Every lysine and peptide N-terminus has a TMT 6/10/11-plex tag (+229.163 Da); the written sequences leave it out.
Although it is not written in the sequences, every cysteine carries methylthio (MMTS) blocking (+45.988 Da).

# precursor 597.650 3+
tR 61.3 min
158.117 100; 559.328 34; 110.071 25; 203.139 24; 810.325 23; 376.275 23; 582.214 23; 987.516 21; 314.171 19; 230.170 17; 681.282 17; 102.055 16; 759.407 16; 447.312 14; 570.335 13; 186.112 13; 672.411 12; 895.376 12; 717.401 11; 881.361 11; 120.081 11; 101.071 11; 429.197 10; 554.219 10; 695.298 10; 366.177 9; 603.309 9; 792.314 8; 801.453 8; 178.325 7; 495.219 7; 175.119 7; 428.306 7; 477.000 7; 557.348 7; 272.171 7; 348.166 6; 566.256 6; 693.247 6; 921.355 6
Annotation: 175.119 -> y1 | 272.171 -> y2 | 570.335 -> y5 | 717.401 -> y6 | 559.328 -> b3 | 672.411 -> b4 | 801.453 -> b5 | 102.055 -> imm(E) | 120.081 -> imm(F) | 230.170 -> intact tag
Best candidate: ITDIEN[Deamidated]GTFANIPR (90%)
Mods: deamidation on N6; Cleavages seen: 7 of 13; Protein match: Asporin (Aspn, Q99MQ4)

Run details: The origin of the sample is Mus musculus. Sample details: strain: C57BL/6J; material: quadriceps muscle; extract: TiO2 phosphopeptide enrichment (acetyl-lysine flow-through); sex: female; mixed groups: young, aged, aged + Corylin, pooled reference. Proteolytic enzyme: trypsin. Spectra from Orbitrap Fusion Lumos.